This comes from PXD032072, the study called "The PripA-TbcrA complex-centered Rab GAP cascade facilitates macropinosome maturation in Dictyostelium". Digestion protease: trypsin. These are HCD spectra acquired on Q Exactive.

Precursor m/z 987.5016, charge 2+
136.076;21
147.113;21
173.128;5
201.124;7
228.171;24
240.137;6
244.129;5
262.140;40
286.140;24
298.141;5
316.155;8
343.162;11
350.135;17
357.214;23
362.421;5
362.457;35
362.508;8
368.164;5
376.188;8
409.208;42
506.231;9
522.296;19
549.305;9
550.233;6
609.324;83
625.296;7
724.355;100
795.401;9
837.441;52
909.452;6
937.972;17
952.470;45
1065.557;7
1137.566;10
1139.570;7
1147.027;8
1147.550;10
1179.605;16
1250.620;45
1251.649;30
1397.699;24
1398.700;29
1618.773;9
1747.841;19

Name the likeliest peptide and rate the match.
VKEGYFANIDIN[Deamidated]SLFDK [confident]

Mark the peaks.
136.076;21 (immonium Y)
147.113;21 (y1+)
173.128;5 (int(SL-CO))
201.124;7 (int(SL))
228.171;24 (b2+)
240.137;6 (unassigned)
244.129;5 (y2-H2O+)
262.140;40 (y2+)
286.140;24 (unassigned)
298.141;5 (unassigned)
316.155;8 (unassigned)
343.162;11 (int(NID))
350.135;17 (int(EGY))
357.214;23 (b3+)
362.421;5 (unassigned)
362.457;35 (unassigned)
362.508;8 (unassigned)
368.164;5 (int(GYF))
376.188;8 (int(LFD))
409.208;42 (y3+)
506.231;9 (unassigned)
522.296;19 (y4+)
549.305;9 (unassigned)
550.233;6 (unassigned)
609.324;83 (y5+)
625.296;7 (unassigned)
724.355;100 (b6+)
795.401;9 (b7+)
837.441;52 (y7+)
909.452;6 (b8+)
937.972;17 (y16++)
952.470;45 (y8+)
1065.557;7 (y9+)
1137.566;10 (b10+)
1139.570;7 (unassigned)
1147.027;8 (unassigned)
1147.550;10 (unassigned)
1179.605;16 (y10+)
1250.620;45 (b11+)
1251.649;30 (unassigned)
1397.699;24 (y12+)
1398.700;29 (y12+ 13C)
1618.773;9 (unassigned)
1747.841;19 (unassigned)

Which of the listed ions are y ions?
y1, y2, y3, y4, y5, y7, y8, y9, y10, y12 and y16.